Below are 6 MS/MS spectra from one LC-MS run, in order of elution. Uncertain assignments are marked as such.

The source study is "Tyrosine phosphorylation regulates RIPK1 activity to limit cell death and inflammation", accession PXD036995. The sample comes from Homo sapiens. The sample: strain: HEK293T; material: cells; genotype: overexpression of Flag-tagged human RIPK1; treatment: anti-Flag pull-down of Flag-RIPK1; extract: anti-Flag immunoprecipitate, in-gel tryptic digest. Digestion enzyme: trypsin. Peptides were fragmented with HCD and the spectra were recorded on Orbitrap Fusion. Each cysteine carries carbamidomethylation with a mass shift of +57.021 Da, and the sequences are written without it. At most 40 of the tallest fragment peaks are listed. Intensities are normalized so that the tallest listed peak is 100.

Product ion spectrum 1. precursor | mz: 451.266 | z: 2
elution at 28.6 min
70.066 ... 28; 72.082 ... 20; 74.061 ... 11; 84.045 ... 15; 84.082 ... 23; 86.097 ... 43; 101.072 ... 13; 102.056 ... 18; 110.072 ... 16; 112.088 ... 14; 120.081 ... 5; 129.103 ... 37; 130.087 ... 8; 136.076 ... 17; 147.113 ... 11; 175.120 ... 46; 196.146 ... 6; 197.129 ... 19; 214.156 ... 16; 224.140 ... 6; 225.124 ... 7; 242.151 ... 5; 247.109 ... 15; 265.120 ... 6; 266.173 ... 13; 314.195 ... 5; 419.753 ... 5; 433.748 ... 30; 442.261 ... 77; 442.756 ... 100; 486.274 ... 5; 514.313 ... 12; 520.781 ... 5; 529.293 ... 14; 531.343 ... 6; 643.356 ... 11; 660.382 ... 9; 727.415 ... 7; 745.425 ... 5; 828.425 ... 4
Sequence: QLESLRR, 98%
Chemical formula: C37H68N14O12
Annotation: 84.05 is immonium E-H2O | 86.10 is immonium L/I | 101.07 is a1 | 102.06 is immonium E | 112.09 is immonium R-NH3 | 175.12 is y1 | 214.16 is a2 | 224.14 is b2-H2O | 225.12 is b2-NH3 | 242.15 is b2 | 266.17 is y4 2+ | 314.20 is y2-NH3 | 442.26 is precursor-H2O 2+ | 442.76 is precursor-NH3 2+ | 514.31 is y4-NH3 | 531.34 is y4 | 643.36 is y5-NH3 | 660.38 is y5 | 727.42 is b6

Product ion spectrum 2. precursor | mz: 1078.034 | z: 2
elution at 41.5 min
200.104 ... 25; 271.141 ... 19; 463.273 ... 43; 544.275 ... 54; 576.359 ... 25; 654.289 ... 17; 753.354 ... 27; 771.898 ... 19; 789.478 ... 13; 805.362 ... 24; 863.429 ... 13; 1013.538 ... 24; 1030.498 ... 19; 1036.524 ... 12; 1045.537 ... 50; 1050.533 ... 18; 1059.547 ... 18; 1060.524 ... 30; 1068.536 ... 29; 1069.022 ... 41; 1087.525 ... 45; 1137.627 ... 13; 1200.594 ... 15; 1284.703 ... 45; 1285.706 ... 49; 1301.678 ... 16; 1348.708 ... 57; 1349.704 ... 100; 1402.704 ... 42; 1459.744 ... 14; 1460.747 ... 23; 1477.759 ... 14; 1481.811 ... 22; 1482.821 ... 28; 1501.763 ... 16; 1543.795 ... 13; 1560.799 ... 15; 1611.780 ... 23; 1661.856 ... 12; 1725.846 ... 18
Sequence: ESVNSHVTTLGPQNFPANDK, 90%
Chemical formula: C92H143N27O33
Annotation: 544.28 is y5 | 654.29 is b6 | 753.35 is b7 | 863.43 is y16 2+ | 1030.50 is y9 | 1050.53 is b10-H2O | 1068.54 is b10 | 1069.02 is precursor-H2O 2+ | 1087.53 is y10 | 1200.59 is y11 | 1402.70 is y13 | 1501.76 is y14 | 1611.78 is b15 | 1725.85 is y16

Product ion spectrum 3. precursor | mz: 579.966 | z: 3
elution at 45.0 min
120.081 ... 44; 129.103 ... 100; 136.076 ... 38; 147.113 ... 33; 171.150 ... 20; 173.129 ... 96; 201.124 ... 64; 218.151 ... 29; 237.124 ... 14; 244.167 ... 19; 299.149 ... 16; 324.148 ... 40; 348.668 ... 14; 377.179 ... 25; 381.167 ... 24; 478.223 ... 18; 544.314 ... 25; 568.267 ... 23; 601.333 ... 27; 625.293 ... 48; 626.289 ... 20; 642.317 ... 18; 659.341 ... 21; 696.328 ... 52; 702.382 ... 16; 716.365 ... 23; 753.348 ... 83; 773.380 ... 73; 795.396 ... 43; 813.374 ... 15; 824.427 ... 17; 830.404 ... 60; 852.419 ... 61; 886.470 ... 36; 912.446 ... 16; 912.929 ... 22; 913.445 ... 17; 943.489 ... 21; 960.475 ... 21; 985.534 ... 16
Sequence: QNILQFIQGAEYEGK, 90%
Chemical formula: C78H120N20O25
Annotation: 120.08 is immonium F | 129.10 is y1-H2O | 136.08 is immonium Y | 147.11 is y1 | 348.67 is y6 2+ | 377.18 is y7 2+ | 625.29 is y5 | 696.33 is y6 | 753.35 is y7

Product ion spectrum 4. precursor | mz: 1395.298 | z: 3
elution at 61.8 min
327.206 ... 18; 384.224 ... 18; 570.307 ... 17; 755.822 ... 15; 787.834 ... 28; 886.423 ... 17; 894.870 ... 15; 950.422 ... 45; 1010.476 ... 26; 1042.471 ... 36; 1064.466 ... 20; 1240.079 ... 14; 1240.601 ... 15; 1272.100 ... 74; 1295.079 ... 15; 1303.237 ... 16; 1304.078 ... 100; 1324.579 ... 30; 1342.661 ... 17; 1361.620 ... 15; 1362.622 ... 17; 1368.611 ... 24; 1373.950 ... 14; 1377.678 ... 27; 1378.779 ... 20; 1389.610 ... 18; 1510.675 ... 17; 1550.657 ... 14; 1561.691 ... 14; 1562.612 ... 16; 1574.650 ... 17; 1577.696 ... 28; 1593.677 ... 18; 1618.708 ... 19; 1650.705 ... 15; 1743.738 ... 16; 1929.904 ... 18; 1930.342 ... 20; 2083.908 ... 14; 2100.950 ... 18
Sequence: NVLGWQDANSTEFDPTTSHPVVVDM[Oxidation]PEHNPGQM[Oxidation]GGTMR, 55%; NVLGWQDANSTEFDPTTSHPVVVDM[Oxidation]PEHNPGQMGGTM[Oxidation]R, 35%
Localization is not certain.
Annotation, assuming the first: 327.21 is b3 | 384.22 is b4 | 570.31 is b5 | 787.83 is y14 2+ | 886.42 is y9-CH4SO | 894.87 is y16 2+ | 950.42 is y9 | 1010.48 is y19-CH4SO 2+ | 1042.47 is y19 2+ | 1064.47 is y10 | 1272.10 is y24-CH4SO 2+ | 1295.08 is y24-H2O 2+ | 1304.08 is y24 2+ | 1361.62 is y25 2+ | 1373.95 is precursor-CH4SO 3+ | 1389.61 is precursor-NH3 3+ | 1561.69 is y29-CH4SO 2+ | 1574.65 is y14 | 1577.70 is b14 | 1593.68 is y29 2+ | 1650.71 is y30 2+ | 1743.74 is y32 2+ | 2083.91 is y19 | 2100.95 is b19

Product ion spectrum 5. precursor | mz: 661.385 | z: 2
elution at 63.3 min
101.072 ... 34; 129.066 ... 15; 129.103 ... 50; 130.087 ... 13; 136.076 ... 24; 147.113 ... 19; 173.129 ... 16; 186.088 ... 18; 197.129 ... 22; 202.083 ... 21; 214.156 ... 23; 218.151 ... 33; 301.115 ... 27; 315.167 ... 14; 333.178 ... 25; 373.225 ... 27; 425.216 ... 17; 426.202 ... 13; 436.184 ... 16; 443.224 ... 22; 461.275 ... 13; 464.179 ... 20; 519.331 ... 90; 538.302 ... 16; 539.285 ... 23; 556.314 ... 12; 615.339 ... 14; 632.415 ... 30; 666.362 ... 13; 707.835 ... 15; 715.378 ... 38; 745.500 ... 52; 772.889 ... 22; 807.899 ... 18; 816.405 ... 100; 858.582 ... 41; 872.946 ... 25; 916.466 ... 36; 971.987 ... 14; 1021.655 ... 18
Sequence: GGADYILLPFKK, 99%
Chemical formula: C64H100N14O16
Annotation: 129.10 is y1-H2O | 130.09 is y1-NH3 | 136.08 is immonium Y | 147.11 is y1 | 186.09 is b3 | 301.12 is b4 | 373.23 is internal PFK | 436.18 is a5 | 464.18 is b5 | 519.33 is y4 | 632.42 is y5 | 745.50 is y6 | 858.58 is y7 | 1021.66 is y8
Another precursor seems to contribute: QISNLQQSISDAEQRGENALKDAK (4+), giving 218.15 is y2 | 333.18 is y3 | 443.22 is b4 | 461.28 is y4 | 556.31 is b5

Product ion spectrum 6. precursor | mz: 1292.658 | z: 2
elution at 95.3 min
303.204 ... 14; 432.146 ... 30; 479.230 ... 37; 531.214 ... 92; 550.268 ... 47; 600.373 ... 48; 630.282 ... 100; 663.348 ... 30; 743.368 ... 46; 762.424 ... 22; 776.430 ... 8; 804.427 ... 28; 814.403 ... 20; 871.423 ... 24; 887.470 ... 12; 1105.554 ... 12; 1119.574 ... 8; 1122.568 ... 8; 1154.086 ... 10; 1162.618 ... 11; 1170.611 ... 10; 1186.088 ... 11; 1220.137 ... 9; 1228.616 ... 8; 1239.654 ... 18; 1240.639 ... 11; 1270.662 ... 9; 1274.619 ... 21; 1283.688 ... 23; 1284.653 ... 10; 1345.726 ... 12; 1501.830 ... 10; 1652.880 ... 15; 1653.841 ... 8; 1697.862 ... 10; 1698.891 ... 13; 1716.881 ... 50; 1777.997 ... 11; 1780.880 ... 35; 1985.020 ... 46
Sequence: VGGPPPEGLPGFNSGVM[Oxidation]LLNLEAM[Oxidation]R, 60%
Annotation: 776.43 is a9 | 804.43 is b9 | 1105.55 is b12 | 1122.57 is y9 | 1186.09 is y22 2+ | 1716.88 is y16-CH4SO | 1780.88 is y16